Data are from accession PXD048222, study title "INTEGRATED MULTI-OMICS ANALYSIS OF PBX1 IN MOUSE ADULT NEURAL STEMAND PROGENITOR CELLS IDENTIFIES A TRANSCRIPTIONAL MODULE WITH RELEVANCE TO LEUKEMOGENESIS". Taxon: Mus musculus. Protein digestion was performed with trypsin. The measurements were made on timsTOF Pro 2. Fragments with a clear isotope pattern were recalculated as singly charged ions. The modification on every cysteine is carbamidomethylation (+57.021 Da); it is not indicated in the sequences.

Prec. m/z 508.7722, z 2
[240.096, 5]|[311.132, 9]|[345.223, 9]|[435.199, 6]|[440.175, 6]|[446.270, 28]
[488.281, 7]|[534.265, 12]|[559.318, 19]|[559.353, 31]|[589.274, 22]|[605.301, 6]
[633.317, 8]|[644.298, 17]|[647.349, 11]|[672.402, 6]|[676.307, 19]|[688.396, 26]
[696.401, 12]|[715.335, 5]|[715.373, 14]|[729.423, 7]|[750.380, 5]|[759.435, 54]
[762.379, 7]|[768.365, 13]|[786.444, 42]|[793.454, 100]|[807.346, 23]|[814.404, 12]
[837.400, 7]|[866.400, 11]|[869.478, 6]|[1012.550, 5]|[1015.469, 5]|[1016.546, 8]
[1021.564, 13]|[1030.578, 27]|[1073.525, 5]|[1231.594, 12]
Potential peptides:
1. EQAELTGLR: confident
Mods: none
Molecular formula: C42H73N13O16
Calculated mass: 1015.5298 Da
Precursor error: +0.0 ppm
Matched intensity: 27%
Species: Mus musculus
Stretches of unproven order: E1-Q2, G7-R9
What each peak is: [(345.22, "y3"), (446.27, "y4"), (559.35, "y5"), (688.40, "y6"), (759.44, "y7"), (869.48, "y8-H2O"), (240.10, "b2-H2O"), (311.13, "b3-H2O"), (440.18, "b4-H2O")]